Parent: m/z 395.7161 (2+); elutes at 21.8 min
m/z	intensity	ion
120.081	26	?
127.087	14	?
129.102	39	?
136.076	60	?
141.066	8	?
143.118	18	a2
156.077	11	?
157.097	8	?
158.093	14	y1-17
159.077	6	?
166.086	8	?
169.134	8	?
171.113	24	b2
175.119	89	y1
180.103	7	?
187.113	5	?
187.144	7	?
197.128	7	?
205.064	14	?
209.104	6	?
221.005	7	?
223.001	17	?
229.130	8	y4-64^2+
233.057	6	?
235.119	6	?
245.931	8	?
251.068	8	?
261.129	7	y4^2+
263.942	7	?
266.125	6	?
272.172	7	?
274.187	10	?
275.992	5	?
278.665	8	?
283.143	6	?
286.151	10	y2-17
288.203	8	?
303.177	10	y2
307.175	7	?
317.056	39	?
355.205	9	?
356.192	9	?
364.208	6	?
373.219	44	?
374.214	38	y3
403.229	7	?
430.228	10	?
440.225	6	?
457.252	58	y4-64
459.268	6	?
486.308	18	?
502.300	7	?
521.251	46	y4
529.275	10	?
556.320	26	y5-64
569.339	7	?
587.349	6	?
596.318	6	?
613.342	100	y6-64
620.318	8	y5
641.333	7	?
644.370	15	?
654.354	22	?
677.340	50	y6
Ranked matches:
- LGVM(ox)AQR (99%)
PTMs: oxidation on M4 | Monoisotopic mass: 789.4167 Da | Backbone bonds with an ion: 6 of 6 | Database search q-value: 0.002 | Residues whose order the peaks leave open: none

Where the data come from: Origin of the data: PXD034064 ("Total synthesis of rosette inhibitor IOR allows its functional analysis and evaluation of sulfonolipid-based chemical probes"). Digest: trypsin.